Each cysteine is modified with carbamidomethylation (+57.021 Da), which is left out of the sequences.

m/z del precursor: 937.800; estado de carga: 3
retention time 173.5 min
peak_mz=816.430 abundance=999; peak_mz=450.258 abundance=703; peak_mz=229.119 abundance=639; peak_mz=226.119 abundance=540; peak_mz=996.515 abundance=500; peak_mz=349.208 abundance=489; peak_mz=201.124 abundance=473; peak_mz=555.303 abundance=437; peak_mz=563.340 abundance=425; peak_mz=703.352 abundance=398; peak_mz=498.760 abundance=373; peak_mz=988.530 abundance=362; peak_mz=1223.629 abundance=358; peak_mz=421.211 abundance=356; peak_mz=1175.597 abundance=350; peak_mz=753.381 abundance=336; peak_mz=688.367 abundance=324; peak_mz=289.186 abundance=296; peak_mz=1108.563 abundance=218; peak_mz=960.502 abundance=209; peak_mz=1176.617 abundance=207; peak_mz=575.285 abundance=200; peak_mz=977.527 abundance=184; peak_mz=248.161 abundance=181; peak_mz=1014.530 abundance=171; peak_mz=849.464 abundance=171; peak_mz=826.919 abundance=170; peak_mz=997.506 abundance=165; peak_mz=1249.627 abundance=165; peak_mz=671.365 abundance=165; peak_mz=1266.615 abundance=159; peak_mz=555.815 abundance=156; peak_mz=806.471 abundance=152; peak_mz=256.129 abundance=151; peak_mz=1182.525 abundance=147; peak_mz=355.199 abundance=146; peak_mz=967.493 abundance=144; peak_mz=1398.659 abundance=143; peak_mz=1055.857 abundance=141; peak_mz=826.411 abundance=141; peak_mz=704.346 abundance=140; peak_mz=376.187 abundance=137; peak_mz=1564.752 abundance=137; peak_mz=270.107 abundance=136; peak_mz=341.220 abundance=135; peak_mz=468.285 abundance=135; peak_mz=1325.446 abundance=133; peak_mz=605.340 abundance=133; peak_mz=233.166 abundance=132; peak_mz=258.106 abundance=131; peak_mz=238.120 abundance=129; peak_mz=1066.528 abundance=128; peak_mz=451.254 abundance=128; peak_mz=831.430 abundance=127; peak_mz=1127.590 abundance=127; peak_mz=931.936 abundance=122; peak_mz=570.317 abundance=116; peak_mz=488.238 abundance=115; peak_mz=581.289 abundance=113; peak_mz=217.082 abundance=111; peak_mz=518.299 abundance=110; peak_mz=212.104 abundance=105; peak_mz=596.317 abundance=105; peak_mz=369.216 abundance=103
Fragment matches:
248.161,y2
349.208,y3
450.258,y4
563.340,y5
849.464,y7
977.527,y8
1108.563,y9
1266.615,y11
369.216,b4
468.285,b5
688.367,b7
816.430,b8
1014.530,b10
1127.590,b11
960.502,y8-NH3
596.317,y10-H2O²⁺
1249.627,y11-NH3
996.515,b10-H2O
997.506,b10-NH3
341.220,a4
238.120,PSA-H2O internal
256.129,PSA internal
355.199,PSAV internal
575.285,PSAVGY internal
Putative peptide: IPSAVGYQPTLATDMGTMQER[Deamidated]ITTTK, 0.99
Modified residues: citrullination on R21 | Chemical formula: C120H199N31O42S2 | Theoretical neutral mass: 2810.3830 Da | Explained intensity: 42% | Source protein: ATP synthase F(1) complex subunit beta, mitochondrial (ATP5F1B, P06576) | Organism: Homo sapiens | Observed mass: 2810.378 Da

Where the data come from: Derived from Homo sapiens. Sample conditions: material: colon mucosa biopsy (sigmoid); clinical group: healthy control; method: nanoLC C18, Q Exactive Plus, positive DDA, label-free. The sample was digested using trypsin. Fragmentation used: HCD.